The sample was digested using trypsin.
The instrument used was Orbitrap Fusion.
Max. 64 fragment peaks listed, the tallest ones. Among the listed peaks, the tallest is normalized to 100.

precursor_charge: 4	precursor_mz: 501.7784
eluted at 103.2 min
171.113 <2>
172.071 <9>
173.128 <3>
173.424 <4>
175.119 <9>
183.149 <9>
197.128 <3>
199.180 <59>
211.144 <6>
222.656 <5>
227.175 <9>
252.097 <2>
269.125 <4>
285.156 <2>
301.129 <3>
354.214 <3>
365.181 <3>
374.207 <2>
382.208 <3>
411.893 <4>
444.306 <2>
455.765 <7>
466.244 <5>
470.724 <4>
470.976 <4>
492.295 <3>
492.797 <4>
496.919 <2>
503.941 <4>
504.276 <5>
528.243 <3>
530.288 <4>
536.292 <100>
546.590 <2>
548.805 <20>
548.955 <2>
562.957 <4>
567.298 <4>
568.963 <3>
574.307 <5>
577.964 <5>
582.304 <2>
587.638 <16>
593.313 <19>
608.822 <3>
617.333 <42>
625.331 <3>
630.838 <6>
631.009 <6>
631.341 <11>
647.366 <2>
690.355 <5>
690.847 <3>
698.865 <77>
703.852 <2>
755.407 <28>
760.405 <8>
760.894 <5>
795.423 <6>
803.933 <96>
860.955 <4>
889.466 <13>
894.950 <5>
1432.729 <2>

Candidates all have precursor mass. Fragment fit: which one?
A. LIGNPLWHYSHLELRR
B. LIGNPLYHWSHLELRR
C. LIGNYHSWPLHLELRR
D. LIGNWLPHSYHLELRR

It's B: LIGNPLYHWSHLELRR.

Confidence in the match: 0.99
What each peak is:
m/z 171.113: internal IG
m/z 172.071: internal GN
m/z 175.119: y1
m/z 183.149: internal PL-CO
m/z 199.180: a2
m/z 211.144: internal PL
m/z 222.656: y3(2+)
m/z 227.175: b2
m/z 269.125: internal GNP
m/z 285.156: internal IGN
m/z 301.129: internal YH
m/z 374.207: internal PLY
m/z 382.208: internal IGNP
m/z 411.893: y9(3+)
m/z 444.306: y3
m/z 455.765: y7(2+)
m/z 466.244: y10(3+)
m/z 503.941: y11(3+)
m/z 504.276: y11(3+) iso1
m/z 536.292: y12(3+)
m/z 548.805: y8(2+)
m/z 574.307: y13(3+)
m/z 582.304: b10-H2O(2+)
m/z 593.313: y14(3+)
m/z 608.822: y9-NH3(2+)
m/z 617.333: y9(2+)
m/z 631.009: y15(3+)
m/z 631.341: y15(3+) iso1
m/z 690.355: y10-NH3(2+)
m/z 698.865: y10(2+)
m/z 755.407: y11(2+)
m/z 795.423: y12-NH3(2+)
m/z 803.933: y12(2+)
m/z 860.955: y13(2+)
m/z 889.466: y14(2+)